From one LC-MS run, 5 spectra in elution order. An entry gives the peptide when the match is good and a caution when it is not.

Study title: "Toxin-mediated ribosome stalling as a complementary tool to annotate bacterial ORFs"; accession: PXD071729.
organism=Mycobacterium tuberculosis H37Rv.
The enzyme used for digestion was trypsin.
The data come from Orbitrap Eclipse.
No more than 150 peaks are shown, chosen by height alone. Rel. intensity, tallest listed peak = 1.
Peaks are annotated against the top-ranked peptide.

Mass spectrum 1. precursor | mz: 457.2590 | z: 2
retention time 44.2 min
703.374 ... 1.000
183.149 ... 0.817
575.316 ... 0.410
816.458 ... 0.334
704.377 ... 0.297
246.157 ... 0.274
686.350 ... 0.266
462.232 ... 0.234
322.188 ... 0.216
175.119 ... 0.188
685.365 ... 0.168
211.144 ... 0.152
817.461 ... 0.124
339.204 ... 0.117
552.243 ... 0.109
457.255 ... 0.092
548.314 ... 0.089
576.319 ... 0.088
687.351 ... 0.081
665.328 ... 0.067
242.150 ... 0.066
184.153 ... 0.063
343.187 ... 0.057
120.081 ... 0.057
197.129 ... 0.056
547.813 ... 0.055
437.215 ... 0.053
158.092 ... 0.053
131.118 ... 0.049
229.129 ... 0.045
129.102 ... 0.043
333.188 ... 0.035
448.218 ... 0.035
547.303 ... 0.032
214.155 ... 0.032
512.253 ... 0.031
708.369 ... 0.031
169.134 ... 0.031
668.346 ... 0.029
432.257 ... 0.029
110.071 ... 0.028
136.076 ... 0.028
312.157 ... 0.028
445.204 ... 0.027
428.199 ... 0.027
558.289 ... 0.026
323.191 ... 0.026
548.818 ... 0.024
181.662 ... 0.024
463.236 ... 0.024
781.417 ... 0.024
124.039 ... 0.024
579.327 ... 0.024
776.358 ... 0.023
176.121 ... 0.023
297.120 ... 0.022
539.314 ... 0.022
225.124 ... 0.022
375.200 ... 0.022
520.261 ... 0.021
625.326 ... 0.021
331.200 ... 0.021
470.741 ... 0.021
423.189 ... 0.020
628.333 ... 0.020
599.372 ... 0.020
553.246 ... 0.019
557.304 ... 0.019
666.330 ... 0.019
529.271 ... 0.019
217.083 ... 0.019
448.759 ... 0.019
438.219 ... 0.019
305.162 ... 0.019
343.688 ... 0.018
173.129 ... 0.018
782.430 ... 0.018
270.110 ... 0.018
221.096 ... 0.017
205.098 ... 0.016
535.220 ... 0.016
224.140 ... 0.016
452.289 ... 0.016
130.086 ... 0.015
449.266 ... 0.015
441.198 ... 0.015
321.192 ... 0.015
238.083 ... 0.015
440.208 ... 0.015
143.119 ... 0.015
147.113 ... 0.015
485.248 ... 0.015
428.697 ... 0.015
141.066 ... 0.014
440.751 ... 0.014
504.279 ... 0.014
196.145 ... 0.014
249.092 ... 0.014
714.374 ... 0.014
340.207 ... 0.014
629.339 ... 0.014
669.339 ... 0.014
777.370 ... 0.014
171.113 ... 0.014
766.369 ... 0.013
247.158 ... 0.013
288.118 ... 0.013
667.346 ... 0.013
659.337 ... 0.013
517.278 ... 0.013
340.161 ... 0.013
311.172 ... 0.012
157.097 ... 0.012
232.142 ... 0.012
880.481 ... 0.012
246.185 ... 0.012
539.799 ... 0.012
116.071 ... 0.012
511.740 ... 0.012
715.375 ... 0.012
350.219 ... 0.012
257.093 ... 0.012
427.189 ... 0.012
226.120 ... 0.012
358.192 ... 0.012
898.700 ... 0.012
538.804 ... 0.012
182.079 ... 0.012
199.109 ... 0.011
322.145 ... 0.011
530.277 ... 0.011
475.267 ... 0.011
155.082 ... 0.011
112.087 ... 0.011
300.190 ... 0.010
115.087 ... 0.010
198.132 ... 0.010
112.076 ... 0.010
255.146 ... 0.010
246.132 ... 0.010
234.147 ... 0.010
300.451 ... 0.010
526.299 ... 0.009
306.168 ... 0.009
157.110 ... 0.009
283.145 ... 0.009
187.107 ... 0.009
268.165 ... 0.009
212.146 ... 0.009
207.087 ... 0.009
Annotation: 112.087 R-NH3 immonium, 157.110 y1-H2O, 158.092 y1-NH3, 175.119 y1, 176.121 y1 M+1, 183.149 a2, 184.153 a2 M+1, 211.144 b2, 212.146 b2 M+1, 214.155 internal IQ-CO, 217.083 internal SE, 229.129 y2-NH3, 242.150 internal IQ, 246.157 y2, 247.158 y2 M+1, 270.110 internal SEA-H2O, 288.118 internal SEA, 321.192 b3-H2O, 339.204 b3, 340.207 b3 M+1, 343.187 y6-H2O^2+, 343.688 y6-H2O^2+ M+1, 375.200 y3, 445.204 y4-NH3, 452.289 b4, 462.232 y4, 463.236 y4 M+1, 557.304 y5-H2O, 558.289 y5-NH3, 575.316 y5, 576.319 y5 M+1, 685.365 y6-H2O, 686.350 y6-NH3, 687.351 y6-NH3 M+1, 703.374 y6, 704.377 y6 M+1, 816.458 y7, 817.461 y7 M+1
Possible sequences: {"PIQLSEAR": "99%"}

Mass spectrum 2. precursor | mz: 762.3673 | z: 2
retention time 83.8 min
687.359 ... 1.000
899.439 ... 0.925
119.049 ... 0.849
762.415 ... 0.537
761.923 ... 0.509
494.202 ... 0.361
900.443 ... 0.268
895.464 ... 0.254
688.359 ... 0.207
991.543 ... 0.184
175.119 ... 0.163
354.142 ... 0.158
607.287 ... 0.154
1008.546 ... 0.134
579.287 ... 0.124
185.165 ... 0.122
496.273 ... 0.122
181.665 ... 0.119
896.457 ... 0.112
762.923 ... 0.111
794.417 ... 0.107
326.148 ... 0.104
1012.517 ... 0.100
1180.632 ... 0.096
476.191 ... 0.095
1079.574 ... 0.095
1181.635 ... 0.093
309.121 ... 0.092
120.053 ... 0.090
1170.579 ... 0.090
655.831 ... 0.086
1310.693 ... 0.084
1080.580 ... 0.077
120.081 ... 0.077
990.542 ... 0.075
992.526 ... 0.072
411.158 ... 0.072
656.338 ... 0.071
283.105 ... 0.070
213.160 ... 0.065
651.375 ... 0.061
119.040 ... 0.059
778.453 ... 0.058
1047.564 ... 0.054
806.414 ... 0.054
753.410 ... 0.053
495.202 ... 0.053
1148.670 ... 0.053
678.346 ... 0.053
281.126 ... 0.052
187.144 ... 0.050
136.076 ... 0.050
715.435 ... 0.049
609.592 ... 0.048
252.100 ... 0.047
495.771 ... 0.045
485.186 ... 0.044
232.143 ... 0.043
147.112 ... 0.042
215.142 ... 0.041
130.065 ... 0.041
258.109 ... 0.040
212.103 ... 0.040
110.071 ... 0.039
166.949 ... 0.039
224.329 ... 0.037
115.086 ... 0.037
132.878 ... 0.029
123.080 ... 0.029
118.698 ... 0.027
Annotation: 120.081 F immonium, 175.119 y1, 212.103 internal GGP, 232.143 y2, 283.105 b4, 326.148 a5, 354.142 b5, 411.158 b6, 494.202 b7-H2O, 495.202 b7-H2O M+1, 607.287 b8-H2O, 687.359 y7, 688.359 y7 M+1, 899.439 y9, 900.443 y9 M+1, 1012.517 y10, 1170.579 y12
Possible sequences: {"D[Dehydrated]GAGAGTIPDPFGGPGR": "85%"}

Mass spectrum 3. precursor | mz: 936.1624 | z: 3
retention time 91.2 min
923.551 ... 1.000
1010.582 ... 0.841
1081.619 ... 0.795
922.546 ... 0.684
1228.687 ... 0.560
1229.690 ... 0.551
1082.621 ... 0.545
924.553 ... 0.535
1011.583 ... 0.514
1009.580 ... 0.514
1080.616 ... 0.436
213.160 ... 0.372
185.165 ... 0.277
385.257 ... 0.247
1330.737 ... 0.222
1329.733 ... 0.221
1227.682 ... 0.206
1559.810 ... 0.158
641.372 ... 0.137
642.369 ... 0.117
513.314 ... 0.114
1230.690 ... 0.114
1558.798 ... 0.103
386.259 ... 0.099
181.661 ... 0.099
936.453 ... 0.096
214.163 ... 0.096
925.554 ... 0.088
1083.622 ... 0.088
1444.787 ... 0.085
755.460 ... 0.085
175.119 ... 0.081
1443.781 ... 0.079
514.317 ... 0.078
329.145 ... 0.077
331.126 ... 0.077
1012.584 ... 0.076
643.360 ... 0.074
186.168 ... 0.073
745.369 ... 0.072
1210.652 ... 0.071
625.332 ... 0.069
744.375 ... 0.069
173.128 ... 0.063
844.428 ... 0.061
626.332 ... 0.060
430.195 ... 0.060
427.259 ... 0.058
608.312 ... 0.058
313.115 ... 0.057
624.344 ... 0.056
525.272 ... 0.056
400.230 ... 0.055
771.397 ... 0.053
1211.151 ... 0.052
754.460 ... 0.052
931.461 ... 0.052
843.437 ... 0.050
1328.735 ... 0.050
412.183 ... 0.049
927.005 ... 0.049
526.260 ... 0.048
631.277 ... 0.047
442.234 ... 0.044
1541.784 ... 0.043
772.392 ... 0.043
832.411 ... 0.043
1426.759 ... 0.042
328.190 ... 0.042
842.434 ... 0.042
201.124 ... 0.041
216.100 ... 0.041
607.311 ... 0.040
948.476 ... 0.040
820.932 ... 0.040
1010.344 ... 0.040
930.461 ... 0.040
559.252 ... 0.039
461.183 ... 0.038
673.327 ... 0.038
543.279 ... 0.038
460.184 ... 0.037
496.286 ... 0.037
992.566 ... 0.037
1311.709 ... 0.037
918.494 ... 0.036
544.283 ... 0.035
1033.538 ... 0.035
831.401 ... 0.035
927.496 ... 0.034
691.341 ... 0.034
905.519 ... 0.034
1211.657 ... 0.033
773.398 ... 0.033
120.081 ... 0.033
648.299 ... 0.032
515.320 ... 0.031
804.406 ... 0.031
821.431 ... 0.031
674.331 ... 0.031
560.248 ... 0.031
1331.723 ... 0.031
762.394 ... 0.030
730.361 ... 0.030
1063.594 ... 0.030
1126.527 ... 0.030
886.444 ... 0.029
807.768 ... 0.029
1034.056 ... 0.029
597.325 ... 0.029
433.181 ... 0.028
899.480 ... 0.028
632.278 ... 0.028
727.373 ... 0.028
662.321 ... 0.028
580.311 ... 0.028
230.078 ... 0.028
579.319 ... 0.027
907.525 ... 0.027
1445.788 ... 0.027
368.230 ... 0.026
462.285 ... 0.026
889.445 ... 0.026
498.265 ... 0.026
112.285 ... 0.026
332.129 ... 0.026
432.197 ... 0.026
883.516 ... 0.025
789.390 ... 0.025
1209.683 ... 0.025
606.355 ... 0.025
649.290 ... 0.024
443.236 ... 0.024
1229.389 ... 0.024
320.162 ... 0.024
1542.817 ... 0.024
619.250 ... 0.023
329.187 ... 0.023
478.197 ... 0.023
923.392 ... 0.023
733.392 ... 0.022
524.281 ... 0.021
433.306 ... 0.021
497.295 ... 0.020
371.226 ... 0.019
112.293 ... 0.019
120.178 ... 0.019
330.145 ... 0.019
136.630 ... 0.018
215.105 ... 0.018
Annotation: -
Possible sequences: unknown

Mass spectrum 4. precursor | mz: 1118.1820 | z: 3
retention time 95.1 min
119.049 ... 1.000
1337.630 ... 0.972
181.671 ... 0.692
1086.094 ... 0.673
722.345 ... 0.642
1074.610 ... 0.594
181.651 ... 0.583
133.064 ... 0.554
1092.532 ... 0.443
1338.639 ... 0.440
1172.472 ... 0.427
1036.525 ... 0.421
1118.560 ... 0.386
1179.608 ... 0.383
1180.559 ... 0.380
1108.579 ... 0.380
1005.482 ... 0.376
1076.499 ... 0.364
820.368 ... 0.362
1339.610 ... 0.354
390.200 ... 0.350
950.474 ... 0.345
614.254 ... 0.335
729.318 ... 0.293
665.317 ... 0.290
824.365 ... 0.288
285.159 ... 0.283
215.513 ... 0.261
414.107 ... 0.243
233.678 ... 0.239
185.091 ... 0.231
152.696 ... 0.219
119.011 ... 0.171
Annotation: 390.200 y4, 614.254 b5, 665.317 y7, 722.345 y8, 824.365 b7-H2O, 1092.532 y12, 1172.472 b10, 1337.630 y15, 1338.639 y15 M+1
Possible sequences: {"EAEHFLDQSDC[Carbamidomethyl]GIANVNIGTSGAEIGGAFGGEK with an M+2 precursor": "60%"}

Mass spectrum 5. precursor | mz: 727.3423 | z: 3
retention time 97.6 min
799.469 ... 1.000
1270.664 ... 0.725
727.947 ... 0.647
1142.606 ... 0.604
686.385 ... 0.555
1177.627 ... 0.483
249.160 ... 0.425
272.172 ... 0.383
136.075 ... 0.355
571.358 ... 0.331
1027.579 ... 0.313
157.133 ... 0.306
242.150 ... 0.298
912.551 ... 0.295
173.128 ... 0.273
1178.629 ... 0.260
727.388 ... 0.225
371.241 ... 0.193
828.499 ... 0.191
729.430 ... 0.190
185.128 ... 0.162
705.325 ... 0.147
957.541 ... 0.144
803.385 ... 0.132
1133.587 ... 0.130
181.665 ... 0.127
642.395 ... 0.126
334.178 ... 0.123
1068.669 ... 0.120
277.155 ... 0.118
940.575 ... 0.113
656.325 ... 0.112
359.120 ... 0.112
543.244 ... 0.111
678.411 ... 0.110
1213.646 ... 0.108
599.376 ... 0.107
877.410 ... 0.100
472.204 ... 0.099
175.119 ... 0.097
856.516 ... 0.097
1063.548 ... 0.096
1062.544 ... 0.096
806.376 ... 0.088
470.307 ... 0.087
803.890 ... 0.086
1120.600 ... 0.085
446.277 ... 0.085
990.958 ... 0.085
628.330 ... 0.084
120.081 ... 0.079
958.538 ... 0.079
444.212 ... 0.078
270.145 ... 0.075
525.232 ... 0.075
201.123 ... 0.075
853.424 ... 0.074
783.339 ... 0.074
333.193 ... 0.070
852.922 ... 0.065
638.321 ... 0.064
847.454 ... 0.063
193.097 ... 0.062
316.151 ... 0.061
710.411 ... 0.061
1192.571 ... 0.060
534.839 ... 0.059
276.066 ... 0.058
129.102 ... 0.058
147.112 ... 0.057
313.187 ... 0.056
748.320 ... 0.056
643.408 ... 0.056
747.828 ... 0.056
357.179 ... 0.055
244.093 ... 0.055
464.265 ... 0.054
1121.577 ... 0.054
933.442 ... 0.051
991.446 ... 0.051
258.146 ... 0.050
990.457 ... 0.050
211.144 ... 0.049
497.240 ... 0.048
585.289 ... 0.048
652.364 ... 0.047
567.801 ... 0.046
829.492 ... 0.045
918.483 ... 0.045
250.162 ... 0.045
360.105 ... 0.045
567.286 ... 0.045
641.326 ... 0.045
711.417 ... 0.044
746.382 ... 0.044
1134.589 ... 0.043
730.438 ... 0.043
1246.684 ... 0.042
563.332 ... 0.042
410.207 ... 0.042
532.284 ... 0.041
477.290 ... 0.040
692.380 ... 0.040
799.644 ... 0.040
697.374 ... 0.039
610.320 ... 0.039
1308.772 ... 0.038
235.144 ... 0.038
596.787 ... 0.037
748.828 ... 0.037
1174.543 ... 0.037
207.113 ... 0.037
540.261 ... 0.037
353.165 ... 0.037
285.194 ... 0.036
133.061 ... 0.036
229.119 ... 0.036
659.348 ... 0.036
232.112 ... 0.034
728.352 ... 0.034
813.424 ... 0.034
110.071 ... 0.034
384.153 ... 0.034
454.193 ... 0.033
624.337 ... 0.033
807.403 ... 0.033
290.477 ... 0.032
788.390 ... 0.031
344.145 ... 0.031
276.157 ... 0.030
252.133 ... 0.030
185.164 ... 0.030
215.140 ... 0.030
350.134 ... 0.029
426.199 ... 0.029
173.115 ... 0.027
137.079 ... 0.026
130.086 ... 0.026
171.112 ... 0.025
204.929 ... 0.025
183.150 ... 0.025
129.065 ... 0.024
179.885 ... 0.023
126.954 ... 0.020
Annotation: 110.071 H immonium, 120.081 F immonium, 173.128 a2, 175.119 y1, 201.123 b2, 316.151 b3, 464.265 y3, 563.332 y4, 567.286 y10^2+, 710.411 y5, 711.417 y5 M+1, 803.385 y14^2+, 803.890 y14^2+ M+1, 847.454 y6, 852.922 y15^2+, 853.424 y15^2+ M+1, 918.483 y7, 990.457 y17^2+, 990.958 y17^2+ M+1, 1062.544 y9, 1063.548 y9 M+1, 1133.587 y10, 1134.589 y10 M+1, 1246.684 y11
Possible sequences: {"SLDC[Carbamidomethyl]VDDELAGSAHFVW[Trp->Kynurenin]VR": "40%"}